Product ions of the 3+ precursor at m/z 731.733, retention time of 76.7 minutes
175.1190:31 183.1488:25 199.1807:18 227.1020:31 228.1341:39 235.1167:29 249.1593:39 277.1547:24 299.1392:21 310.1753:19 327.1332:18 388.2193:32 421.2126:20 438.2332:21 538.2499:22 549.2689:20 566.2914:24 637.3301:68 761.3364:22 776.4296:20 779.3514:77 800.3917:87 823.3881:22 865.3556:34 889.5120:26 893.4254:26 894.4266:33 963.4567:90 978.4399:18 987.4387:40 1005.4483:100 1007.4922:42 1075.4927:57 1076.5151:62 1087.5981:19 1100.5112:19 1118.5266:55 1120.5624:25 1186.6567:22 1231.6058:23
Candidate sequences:
1) LNLPINLVGLAPLCENMPSGK: 90%
Modifications: none; Formula: C97H165N25O28S2; Monoisotopic mass: 2192.1697 Da; Bonds covered: 5 of 20; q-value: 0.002; Protein: Cytosol aminopeptidase (LAP3, A0A6J2DK15); Residues: 322-342; Organism: Zalophus californianus; Observed mass: 2192.177 Da
Fragment ions:
* 388.2193 = y4
* 865.3556 = y8
* 978.4399 = y9
* 1075.4927 = y10
* 538.2499 = y10 2+
* 228.1341 = b2

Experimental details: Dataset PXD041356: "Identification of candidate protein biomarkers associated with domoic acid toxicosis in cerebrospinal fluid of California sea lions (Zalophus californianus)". The sample was prepared from Zalophus californianus. Recorded for this sample: material: cerebrospinal fluid; setting: stranded animals in rehabilitation, collected post-mortem. The proteins underwent trypsin digestion. Note that the instrument was Orbitrap Fusion Lumos.